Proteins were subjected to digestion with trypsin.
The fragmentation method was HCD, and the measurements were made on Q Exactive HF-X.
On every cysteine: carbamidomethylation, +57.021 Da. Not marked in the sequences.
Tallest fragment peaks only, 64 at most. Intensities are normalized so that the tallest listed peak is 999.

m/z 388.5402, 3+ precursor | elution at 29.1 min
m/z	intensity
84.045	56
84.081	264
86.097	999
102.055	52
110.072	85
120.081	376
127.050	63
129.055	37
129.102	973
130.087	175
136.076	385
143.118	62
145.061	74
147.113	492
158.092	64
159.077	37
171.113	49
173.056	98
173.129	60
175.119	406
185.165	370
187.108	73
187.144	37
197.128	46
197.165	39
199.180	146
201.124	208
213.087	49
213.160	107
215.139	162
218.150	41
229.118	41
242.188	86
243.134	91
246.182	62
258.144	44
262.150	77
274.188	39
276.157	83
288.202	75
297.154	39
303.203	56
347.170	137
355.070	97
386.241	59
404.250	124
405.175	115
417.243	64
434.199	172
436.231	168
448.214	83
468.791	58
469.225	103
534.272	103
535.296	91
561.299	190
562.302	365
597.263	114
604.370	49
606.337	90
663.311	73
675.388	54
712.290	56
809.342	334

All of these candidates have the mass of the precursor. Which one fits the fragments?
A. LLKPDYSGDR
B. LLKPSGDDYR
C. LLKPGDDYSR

Candidate A.

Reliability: confident
Marked peaks: 175.119 = y1 | 347.170 = y3 | 434.199 = y4 | 597.263 = y5 | 712.290 = y6 | 809.342 = y7 | 405.175 = y7(2+) | 469.225 = y8(2+) | 158.092 = y1-NH3 | 218.150 = b4-NH3(2+) | 199.180 = a2 | 84.081 = immonium K-NH3 | 86.097 = immonium L/I | 136.076 = immonium Y